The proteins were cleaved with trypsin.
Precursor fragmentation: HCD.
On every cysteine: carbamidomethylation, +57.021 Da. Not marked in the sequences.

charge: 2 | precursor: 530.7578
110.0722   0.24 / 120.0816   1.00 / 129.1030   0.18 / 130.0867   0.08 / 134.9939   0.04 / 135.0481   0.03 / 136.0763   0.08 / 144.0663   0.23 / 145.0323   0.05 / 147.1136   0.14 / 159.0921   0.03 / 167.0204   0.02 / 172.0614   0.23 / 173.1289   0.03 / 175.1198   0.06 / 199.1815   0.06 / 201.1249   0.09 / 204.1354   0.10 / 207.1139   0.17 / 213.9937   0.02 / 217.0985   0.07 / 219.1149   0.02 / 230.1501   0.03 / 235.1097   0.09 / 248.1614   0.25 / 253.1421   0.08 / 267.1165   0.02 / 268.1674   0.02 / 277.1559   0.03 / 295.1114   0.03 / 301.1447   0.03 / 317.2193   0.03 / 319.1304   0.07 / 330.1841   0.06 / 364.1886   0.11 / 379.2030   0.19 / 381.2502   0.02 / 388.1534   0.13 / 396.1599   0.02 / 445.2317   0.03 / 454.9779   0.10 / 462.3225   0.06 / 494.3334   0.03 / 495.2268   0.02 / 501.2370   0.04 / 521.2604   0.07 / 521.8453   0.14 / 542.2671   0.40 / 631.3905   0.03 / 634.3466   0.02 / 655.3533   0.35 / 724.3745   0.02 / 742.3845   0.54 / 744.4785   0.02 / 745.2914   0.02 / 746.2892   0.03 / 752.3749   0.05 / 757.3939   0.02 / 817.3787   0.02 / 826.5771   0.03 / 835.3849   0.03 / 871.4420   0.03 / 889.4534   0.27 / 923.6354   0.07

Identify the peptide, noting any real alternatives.
[Acetyl]-EFSIYMTK (99%)

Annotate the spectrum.
y1	147.1136
y2	248.1614
y3	379.2030
y4	542.2671
y5	655.3533
y6	742.3845
y7	889.4534
y7 2+	445.2317
b1	172.0614
b2	319.1304
y1-H2O	129.1030
y1-NH3	130.0867
y2-H2O	230.1501
y6-H2O	724.3745
y7-H2O	871.4420
b3-H2O	388.1534
b4-H2O	501.2370
a1	144.0663
SI-CO internal	173.1289
SI internal	201.1249
FS-CO internal	207.1139
FS-H2O internal	217.0985
FS internal	235.1097
YM-CO internal	267.1165
IY internal	277.1559
YM internal	295.1114
SIY internal	364.1886
YMT internal	396.1599
SIYM internal	495.2268
immonium F	120.0816
immonium Y	136.0763

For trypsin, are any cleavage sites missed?
None present.

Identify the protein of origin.
Aspartate aminotransferase, mitochondrial (GOT2, P00505), residues 397 to 404.

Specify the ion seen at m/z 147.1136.
m/z 147.1136 = y1; the last residue (K), charge 1+.

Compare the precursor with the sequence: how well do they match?
The computed m/z is 530.7546; the error is therefore +6.0 ppm.